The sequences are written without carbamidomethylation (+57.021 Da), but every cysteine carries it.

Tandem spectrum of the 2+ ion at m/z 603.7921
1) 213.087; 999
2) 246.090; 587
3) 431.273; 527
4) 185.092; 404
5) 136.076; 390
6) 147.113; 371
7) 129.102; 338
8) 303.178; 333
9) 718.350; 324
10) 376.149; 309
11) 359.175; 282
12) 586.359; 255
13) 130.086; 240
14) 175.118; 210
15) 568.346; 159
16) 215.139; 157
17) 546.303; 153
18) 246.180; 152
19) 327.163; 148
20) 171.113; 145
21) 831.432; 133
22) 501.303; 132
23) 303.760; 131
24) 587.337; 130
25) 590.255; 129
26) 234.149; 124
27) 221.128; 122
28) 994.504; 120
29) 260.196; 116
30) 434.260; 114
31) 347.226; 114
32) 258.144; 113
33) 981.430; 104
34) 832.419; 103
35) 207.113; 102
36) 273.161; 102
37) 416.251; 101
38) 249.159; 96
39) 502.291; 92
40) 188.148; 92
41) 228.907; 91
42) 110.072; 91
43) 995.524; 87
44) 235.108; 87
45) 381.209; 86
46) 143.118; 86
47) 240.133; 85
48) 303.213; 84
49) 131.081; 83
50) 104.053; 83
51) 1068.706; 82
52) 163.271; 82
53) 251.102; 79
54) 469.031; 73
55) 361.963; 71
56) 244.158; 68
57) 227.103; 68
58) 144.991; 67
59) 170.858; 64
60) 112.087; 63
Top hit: PDYLGDDQRK
Certainty: 0.99
Other possibilities: nothing close
Mods: none
Elemental formula: C51H79N15O19
Calculated mass: 1205.5677 Da
Protein: 26S proteasome regulatory subunit 7 (Rpt1, Q7KMQ0)
Position in protein: 2-11
Protein's organism: Drosophila melanogaster
Order not shown by the fragments: P1-D2, G5-D6
Fragment matches: 112.09 imm. R-NH3 | 129.10 y1-H2O+ | 130.09 y1-NH3+ | 136.08 imm. Y | 147.11 y1+ | 185.09 a2+ | 213.09 b2+ | 303.21 y2+ | 376.15 b3+ | 431.27 y3+ | 546.30 y4+ | 718.35 y6+ | 831.43 y7+ | 994.50 y8+

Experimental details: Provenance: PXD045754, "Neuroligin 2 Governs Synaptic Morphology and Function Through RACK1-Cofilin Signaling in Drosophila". Sample source (organism): Drosophila melanogaster. Recorded for this sample: extract: affinity pull-down. Protease: trypsin. Acquired on Q Exactive with HCD.